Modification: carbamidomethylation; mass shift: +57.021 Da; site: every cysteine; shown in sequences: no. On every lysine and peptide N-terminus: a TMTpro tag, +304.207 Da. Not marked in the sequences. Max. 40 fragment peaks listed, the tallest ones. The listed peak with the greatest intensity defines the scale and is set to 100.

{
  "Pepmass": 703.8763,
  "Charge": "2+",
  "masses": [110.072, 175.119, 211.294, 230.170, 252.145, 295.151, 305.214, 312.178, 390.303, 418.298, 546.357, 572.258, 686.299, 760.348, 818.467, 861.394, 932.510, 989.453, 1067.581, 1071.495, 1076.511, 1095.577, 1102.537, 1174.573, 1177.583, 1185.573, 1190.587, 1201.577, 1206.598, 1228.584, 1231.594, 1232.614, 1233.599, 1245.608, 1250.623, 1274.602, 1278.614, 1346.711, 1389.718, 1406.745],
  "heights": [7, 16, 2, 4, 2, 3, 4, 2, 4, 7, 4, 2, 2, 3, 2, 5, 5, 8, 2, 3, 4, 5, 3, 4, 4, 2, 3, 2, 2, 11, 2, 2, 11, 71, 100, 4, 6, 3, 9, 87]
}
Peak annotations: 175.12 (y1 +R); 312.18 (y2 +H); 760.35 (y6); 861.39 (y7 +T); 989.45 (y8 +Q); 418.30 (b1 +L); 546.36 (b2 +Q); 818.47 (b5 +TGN); 932.51 (b6 +N); 1095.58 (b7 +Y); 572.26 (y4-NH3); 686.30 (y5-NH3); 390.30 (a1); 1067.58 (a7); 1406.75 (precursor); 110.07 (imm. H); 305.21 (whole tag)
Suggested sequence: LQTGNNYHR [very strong]
Modifications: only the fixed ones
Theoretical neutral mass: 1405.7387 Da
Mass error: -0.5 ppm
Explained intensity: 39%
Bond coverage: 7 of 8
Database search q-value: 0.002
Protein's organism: Python bivittatus
Precursor neutral mass: 1405.738 Da

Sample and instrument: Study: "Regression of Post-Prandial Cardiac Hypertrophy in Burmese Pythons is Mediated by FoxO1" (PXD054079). Species sampled: Python bivittatus. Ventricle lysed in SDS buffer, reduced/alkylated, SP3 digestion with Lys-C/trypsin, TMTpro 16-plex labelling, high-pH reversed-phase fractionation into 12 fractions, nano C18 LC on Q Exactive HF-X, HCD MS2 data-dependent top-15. Sample details: material: heart ventricle tissue; mixed: pooled feeding timepoints (TMT multiplex). The proteins were cleaved with trypsin. Source instrument: Q Exactive HF-X. The peak lists were processed by MaxQuant, which moves fragments of known charge to their 1+ m/z.